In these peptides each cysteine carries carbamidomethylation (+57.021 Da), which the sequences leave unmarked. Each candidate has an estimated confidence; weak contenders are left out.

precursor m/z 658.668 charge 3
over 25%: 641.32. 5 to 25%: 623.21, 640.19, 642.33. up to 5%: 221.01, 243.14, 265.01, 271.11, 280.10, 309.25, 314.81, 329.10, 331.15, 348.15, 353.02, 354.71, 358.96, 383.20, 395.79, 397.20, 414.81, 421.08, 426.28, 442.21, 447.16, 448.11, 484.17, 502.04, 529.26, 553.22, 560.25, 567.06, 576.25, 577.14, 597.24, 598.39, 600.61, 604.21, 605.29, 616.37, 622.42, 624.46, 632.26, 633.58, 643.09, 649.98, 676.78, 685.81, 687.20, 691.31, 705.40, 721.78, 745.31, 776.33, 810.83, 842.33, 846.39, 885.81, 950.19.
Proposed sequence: [-17.0265]-QASITTELTEIISGASALEG
ID confidence: 60%
Close rivals: something unlisted (prob. 40%)
Observed mass: 1972.982 Da
Explained peaks: y7 (604.21) | b12-H2O^2 (633.58) | b13^2 (685.81)

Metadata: Only two runs are present: one labelled as a control and one labelled 'PDSSalt', probably a salt treatment or a different sample type. Protease used: trypsin. Fragmentation method: CID. The fragment scans are low resolution (about ±0.5 m/z).